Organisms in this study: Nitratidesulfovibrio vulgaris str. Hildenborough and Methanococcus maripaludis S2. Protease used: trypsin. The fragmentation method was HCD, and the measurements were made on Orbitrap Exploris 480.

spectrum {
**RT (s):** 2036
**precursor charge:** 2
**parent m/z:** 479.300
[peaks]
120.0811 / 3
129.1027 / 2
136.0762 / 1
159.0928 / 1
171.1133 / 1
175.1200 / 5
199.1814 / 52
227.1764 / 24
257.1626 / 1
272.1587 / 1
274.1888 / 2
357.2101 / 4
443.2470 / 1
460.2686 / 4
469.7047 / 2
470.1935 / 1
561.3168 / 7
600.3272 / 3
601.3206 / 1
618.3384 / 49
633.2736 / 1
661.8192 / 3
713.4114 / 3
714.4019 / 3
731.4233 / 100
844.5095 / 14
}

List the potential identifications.
LLLGTWVR
Confidence: high, 99%

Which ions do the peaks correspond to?
731.4233 y6; 199.1814 a2; 618.3384 y5; 227.1764 b2; 844.5095 y7; 561.3168 y4; 175.1200 y1; 357.2101 y6-H2O^2; 460.2686 y3; 600.3272 y5-H2O; 713.4114 y6-H2O; 714.4019 y6-NH3; 274.1888 y2; 443.2470 y3-NH3; 171.1133 int LG; 257.1626 y2-NH3; 159.0928 imm W; 272.1587 y4-H2O^2

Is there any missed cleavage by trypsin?
None present.

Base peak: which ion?
The annotation at m/z 731.4233 is y6, which stands for the last 6 residues (LGTWVR), charge 1+.

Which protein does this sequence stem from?
HD domain protein (DVU_1356, Q72CC7, Nitratidesulfovibrio vulgaris), residues 209 to 216.

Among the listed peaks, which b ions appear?
b2.